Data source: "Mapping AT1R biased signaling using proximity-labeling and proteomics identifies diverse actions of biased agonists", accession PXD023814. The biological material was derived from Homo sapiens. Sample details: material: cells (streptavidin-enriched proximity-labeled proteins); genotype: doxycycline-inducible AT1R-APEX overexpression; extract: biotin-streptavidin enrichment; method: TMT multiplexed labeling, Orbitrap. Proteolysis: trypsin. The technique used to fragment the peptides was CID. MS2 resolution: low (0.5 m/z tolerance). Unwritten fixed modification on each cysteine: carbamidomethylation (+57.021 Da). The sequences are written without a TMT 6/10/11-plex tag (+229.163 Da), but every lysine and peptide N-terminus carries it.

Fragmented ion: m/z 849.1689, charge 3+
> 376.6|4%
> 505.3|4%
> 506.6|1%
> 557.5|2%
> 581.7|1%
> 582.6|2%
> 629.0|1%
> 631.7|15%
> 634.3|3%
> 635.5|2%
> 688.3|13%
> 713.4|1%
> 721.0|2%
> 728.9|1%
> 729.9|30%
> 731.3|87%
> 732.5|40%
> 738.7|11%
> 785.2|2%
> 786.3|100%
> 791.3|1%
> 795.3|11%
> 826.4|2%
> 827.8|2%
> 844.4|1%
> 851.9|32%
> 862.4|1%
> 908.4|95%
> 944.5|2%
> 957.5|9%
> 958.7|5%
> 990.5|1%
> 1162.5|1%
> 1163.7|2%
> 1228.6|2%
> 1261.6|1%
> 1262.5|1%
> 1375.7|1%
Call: TLLSFAQGDVITLLIPEEK (almost certain)
Modified residues: only the fixed ones
Theoretical neutral mass: 2544.4820 Da
Cleavages seen: 8 of 18
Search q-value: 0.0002
Order not fixed by the main ion series: T1-V10, E18-K19
Marked peaks: 786.3 b13-H2O²⁺ | 908.4 b15²⁺ | 731.3 y4 | 732.5 y4 M+1 | 851.9 b14²⁺ | 729.9 b12-H2O²⁺ or b12-NH3²⁺ | 631.7 b10²⁺ | 688.3 b11²⁺ | 795.3 b13²⁺ | 738.7 b12²⁺ | 957.5 y6 | 958.7 y6 M+1 | 505.3 y2 | 634.3 y3 | 826.4 y5-H2O